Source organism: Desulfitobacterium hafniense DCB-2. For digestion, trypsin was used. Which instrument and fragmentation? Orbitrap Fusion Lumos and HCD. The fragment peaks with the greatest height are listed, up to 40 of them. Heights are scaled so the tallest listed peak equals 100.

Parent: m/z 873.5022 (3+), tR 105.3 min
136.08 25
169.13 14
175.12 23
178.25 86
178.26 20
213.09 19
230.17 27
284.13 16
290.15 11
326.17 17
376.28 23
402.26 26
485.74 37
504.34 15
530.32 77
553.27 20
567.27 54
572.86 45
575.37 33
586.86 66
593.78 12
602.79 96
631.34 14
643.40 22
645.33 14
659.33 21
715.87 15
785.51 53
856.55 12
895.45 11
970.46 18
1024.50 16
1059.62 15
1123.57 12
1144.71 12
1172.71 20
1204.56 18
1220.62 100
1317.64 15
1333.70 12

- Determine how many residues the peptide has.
  19 amino acid residues.

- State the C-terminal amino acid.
  Arginine, written R.

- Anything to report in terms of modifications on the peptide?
  Yes: a TMT 6/10/11-plex tag on the N-terminus and a TMT 6/10/11-plex tag on K2.

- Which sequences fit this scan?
  (+229.16)-TK(+229.16)DQAGLIIPVEITVYEDR
Confidence: almost certain
Lower-ranked matches: none close

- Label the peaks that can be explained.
  136.08  Y immonium
175.12  y(1)
230.17  cleaved tag
290.15  y(2)
326.17  int. PVE
402.26  b(3)++
530.32  b(6)++
586.86  b(7)++
643.40  b(8)++
895.45  y(7)
1024.50  y(8)
1059.62  b(6)
1123.57  y(9)
1144.71  a(7)
1172.71  b(7)
1220.62  y(10)
1333.70  y(11)

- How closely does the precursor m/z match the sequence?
  m/z (calc) = 873.4984; error = +4.4 ppm.

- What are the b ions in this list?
  b3, b6, b7 and b8.

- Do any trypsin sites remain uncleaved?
  1 missed, following K2.

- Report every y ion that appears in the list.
  y1, y2, y7, y8, y9, y10 and y11.